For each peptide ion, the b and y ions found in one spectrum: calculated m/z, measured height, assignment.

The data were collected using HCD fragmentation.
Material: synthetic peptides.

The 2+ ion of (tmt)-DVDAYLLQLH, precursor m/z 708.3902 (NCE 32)
156.077 100 y1
269.161 35 y2
345.197 6 b1
444.266 4 b2
559.292 20 b3
623.388 2 y5
630.330 22 b4
793.393 64 b5
857.488 2 y7
906.477 72 b6
1019.561 41 b7
1147.620 36 b8
1260.704 14 b9

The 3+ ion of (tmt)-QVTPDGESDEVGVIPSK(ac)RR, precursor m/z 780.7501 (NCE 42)
175.119 52 y1
343.209 17 y5²⁺
358.229 66 b1
399.751 9 y6²⁺
449.285 5 y7²⁺
457.297 56 b2
477.796 12 y8²⁺
527.330 20 y9²⁺
558.345 100 b3
591.851 28 y10²⁺
685.410 28 y5
692.881 10 y12²⁺
770.425 39 b5
785.913 38 y14²⁺
798.494 14 y6
827.446 19 b6
891.953 4 y16²⁺
954.584 7 y8
956.489 17 b7
992.011 4 y18²⁺
1158.548 13 b9
1287.590 10 b10
1443.680 5 b12

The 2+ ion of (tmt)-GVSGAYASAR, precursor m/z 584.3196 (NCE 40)
175.119 100 y1
246.156 12 y2
287.192 37 b1
333.188 8 y3
386.260 22 b2
404.225 8 y4
473.292 9 b3
530.314 20 b4
567.289 5 y5
601.351 77 b5
638.326 3 y6
695.347 7 y7
764.414 35 b6
782.379 17 y8
835.451 17 b7
881.448 6 y9
922.483 11 b8

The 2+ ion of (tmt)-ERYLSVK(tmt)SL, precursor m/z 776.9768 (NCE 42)
359.213 86 b1
515.314 95 b2
576.392 95 y3
597.874 50 y8²⁺
667.913 59 b7²⁺
675.460 36 y4
678.377 27 b3
711.429 41 b8²⁺
762.492 100 y5
791.461 23 b4
875.576 36 y6
878.493 14 b5
977.562 64 b6
1038.640 64 y7

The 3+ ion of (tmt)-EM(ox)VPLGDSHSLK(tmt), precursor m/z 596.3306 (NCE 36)
357.229 18 y4²⁺
359.213 8 b1
376.276 34 y1
400.745 10 y5²⁺
458.258 1 y6²⁺
486.769 5 y7²⁺
489.360 41 y2
506.248 14 b2
543.311 3 y8²⁺
576.392 100 y3
591.838 10 y9²⁺
605.317 31 b3
649.816 1 b10²⁺
713.451 9 y4
800.483 4 y5
815.453 4 b5
872.475 1 b6
915.510 2 y6
972.531 5 y7
987.502 9 b7
1074.534 7 b8
1085.615 1 y8
1182.668 3 y9

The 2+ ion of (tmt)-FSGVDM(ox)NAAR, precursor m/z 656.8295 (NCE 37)
175.119 59 y1
246.156 5 y2
317.193 7 y3
377.239 32 b1
431.236 13 y4
464.271 15 b2
521.292 20 b3
578.271 16 y5
620.361 32 b4
735.387 100 b5
882.423 5 b6
936.420 6 y9
996.466 2 b7
1067.503 3 b8
1138.540 3 b9

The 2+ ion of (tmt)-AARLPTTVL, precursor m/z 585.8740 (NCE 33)
132.102 6 y1
231.170 16 y2
301.207 10 b1
321.218 8 b4²⁺
369.745 4 b5²⁺
372.244 2 b2
420.269 12 b6²⁺
470.793 59 b7²⁺
520.327 100 b8²⁺
528.346 10 b3
530.318 10 y5
641.430 6 b4
643.403 4 y6
799.504 2 y7
839.530 2 b6
870.541 8 y8
940.578 8 b7
1039.646 4 b8

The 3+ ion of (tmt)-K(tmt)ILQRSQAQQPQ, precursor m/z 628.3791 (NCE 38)
147.076 31 y1
244.129 100 y2
294.218 4 b1²⁺
350.760 4 b2²⁺
407.302 3 b3²⁺
471.331 2 b4²⁺
549.382 4 b5²⁺
587.428 3 b1
592.898 3 b6²⁺
656.927 13 b7²⁺
692.445 17 b8²⁺
700.512 1 b2
756.475 62 b9²⁺
820.504 42 b10²⁺

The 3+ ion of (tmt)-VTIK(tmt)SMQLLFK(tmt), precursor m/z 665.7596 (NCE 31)
329.239 33 b1
376.276 40 y1
430.286 13 b2
450.818 20 b4²⁺
494.334 27 b5²⁺
523.344 73 y2
543.370 7 b3
559.854 53 b6²⁺
623.883 100 b7²⁺
636.428 53 y3
680.425 100 b8²⁺
726.954 20 y8²⁺
736.967 87 b9²⁺
749.512 40 y4
783.496 13 y9²⁺
810.502 27 b10²⁺
834.020 80 y10²⁺
877.571 27 y5
1008.611 7 y6
1095.643 13 y7